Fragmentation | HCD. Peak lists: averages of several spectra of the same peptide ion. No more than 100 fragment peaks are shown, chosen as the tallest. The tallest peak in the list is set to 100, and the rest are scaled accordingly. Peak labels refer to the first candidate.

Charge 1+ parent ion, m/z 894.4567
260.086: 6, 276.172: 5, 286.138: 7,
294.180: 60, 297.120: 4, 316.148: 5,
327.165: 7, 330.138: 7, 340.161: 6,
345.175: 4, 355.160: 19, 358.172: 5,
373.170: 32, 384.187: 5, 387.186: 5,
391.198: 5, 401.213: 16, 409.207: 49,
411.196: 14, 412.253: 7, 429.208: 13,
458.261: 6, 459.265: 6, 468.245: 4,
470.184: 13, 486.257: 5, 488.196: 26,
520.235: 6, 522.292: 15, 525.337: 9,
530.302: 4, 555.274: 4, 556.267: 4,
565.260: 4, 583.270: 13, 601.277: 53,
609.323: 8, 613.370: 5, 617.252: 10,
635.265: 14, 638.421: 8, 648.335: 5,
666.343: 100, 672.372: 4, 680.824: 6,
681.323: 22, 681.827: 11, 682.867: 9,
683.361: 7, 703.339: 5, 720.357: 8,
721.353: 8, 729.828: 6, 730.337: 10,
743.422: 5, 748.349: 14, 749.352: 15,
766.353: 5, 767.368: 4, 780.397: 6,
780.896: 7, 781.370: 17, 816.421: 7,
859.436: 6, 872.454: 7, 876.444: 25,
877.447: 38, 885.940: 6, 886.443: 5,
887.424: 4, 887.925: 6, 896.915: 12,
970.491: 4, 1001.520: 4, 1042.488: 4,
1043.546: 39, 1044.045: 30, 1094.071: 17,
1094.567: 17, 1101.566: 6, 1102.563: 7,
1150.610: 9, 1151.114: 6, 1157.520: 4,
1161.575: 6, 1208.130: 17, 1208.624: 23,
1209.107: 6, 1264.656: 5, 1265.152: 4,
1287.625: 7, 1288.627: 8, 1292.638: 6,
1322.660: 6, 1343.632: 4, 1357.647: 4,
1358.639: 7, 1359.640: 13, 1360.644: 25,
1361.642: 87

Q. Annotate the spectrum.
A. 260.086 (internal DGS) | 276.172 (y_2-18) | 286.138 (b_3) | 294.180 (y_2) | 316.148 (internal SLD) | 345.175 (a_4) | 355.160 (b_4-18) | 373.170 (b_4) | 391.198 (y_3-18) | 409.207 (y_3) | 458.261 (a_5) | 468.245 (b_5-18) | 486.257 (b_5) | 522.292 (y_4) | 583.270 (b_6-18) | 601.277 (b_6) | 609.323 (y_5) | 648.335 (y_6-18) | 666.343 (y_6) | 720.357 (a_7) | 730.337 (b_7-18) | 748.349 (b_7) | 781.370 (y_7) | 876.444 (p-18)

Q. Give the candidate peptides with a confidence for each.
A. IDGSLDFK
Confidence: 99%

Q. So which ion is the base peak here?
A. That's y_6 at m/z 666.343, in other words the last 6 residues (GSLDFK), charge 1+.

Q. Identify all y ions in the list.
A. y2, y3, y4, y5, y6 and y7.

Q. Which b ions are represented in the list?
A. b3, b4, b5, b6 and b7.